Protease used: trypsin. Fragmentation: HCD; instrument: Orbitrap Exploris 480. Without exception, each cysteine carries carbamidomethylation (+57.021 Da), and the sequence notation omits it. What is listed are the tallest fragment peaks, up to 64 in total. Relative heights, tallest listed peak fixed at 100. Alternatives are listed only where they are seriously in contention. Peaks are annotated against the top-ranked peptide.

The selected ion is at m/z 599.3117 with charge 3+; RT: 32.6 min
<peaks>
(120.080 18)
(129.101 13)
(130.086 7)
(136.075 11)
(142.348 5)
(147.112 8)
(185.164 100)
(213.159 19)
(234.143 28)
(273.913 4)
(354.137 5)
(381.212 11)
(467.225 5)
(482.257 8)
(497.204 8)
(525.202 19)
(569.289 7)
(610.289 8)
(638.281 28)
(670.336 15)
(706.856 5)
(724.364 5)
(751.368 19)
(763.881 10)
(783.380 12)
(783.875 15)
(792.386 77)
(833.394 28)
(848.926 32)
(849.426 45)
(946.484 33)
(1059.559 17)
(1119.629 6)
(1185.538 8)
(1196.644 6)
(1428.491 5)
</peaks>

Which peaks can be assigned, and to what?
120.080 = imm F, 129.101 = y1-H2O, 130.086 = y1-NH3, 136.075 = imm Y, 147.112 = y1, 185.164 = a2, 213.159 = b2, 234.143 = y2, 354.137 = int. HTD, 381.212 = y3, 482.257 = y4, 569.289 = y5, 670.336 = y6, 763.881 = y13^2+, 783.380 = y14-H2O^2+, 783.875 = y14-NH3^2+, 792.386 = y14^2+, 833.394 = y7, 848.926 = y15^2+, 849.426 = y15^2+ isotope, 946.484 = y8, 1059.559 = y9

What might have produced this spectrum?
VLGHTDNIIYTSTFSK, almost certain

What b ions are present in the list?
b2.

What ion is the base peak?
The identity of the m/z 185.164 peak is a2: the first 2 residues (VL), charge 1+, minus CO.

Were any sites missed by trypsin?
None were missed.